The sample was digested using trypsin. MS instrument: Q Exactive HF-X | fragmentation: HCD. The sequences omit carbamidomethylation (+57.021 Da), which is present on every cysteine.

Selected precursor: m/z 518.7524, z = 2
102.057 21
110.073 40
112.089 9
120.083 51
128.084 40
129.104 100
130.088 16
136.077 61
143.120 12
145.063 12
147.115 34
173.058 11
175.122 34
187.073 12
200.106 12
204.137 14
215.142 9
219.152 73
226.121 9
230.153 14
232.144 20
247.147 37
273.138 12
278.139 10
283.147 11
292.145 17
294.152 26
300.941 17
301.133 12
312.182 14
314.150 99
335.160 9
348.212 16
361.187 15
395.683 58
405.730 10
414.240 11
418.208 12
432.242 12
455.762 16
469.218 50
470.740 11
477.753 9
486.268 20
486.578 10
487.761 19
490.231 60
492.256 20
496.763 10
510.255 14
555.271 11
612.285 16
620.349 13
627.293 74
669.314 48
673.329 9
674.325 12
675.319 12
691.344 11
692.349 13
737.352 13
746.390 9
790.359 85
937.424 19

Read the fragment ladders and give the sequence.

With m/z 518.7524 and charge 2+, the precursor has a neutral mass of 1035.490 Da.

From a start of water plus a proton (19.018), the y ions read from the C-terminal end:
y1 175.122: +156.104 = R
y2 232.144: +57.022 = G
y3 361.187: +129.043 = E
y4 490.231: +129.044 = E
y5 627.293: +137.062 = H
y6 790.359: +163.066 = Y
y7 937.424: +147.065 = F
Subtracting the last y ion from MH+: 99.07 = V

The peptide assignment is VFYHEEGR, for which the calculated mass is 1035.477 Da.

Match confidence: 99%
Fragment annotation:
m/z 102.057: Imm-E
m/z 110.073: Imm-H
m/z 112.089: Imm-R-NH3
m/z 120.083: Imm-F
m/z 136.077: Imm-Y
m/z 175.122: y1
m/z 187.073: int EG
m/z 219.152: a2
m/z 232.144: y2
m/z 247.147: b2
m/z 273.138: int YH-CO
m/z 301.133: int YH
m/z 314.150: y5++
m/z 361.187: y3
m/z 395.683: y6++
m/z 469.218: y7++
m/z 490.231: y4
m/z 627.293: y5
m/z 790.359: y6
m/z 937.424: y7